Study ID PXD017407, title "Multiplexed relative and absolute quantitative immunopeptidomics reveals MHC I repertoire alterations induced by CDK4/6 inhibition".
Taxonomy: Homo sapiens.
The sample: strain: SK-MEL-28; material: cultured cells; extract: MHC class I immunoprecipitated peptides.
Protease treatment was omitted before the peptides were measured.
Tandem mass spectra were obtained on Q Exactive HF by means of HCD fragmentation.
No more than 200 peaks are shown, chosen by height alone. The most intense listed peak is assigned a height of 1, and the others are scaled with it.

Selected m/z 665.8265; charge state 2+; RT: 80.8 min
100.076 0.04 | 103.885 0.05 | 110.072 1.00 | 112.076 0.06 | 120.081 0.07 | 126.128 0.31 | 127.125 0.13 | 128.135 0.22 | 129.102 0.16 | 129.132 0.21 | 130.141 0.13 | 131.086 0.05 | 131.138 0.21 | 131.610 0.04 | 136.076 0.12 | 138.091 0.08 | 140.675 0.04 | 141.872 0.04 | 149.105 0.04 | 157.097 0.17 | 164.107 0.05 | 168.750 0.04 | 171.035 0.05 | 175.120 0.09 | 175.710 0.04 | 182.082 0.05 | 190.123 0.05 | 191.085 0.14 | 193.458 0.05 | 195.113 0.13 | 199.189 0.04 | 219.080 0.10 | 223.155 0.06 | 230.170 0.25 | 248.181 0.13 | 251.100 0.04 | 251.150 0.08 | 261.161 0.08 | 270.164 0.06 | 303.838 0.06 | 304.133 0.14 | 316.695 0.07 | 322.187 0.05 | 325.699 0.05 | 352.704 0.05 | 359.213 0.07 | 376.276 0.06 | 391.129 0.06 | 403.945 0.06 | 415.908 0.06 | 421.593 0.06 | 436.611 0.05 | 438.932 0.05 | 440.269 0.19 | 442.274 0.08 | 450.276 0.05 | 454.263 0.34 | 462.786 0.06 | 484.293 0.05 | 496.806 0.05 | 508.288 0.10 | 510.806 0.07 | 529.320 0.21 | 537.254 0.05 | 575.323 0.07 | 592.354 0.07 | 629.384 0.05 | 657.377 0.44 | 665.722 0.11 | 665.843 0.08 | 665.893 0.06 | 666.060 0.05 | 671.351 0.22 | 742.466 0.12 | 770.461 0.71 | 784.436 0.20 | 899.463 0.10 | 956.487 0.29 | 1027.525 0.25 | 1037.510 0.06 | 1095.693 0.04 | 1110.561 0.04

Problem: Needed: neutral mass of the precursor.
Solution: Mass (neutral) 1329.638 Da, computed as (m/z − 1.00728) × 2.

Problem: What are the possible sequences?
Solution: GVM(ox)AGDIYSVFR (almost certain)

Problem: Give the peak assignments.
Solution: 120.081 -> immonium F, 129.102 -> a_2, 136.076 -> immonium Y, 157.097 -> b_2, 175.120 -> y_1, 304.133 -> b_3, 322.187 -> y_2, 391.129 -> int M(ox)AGD, 508.288 -> y_4, 671.351 -> y_5, 784.436 -> y_6, 899.463 -> y_7, 956.487 -> y_8, 1027.525 -> y_9, 1110.561 -> y_10-CH4SO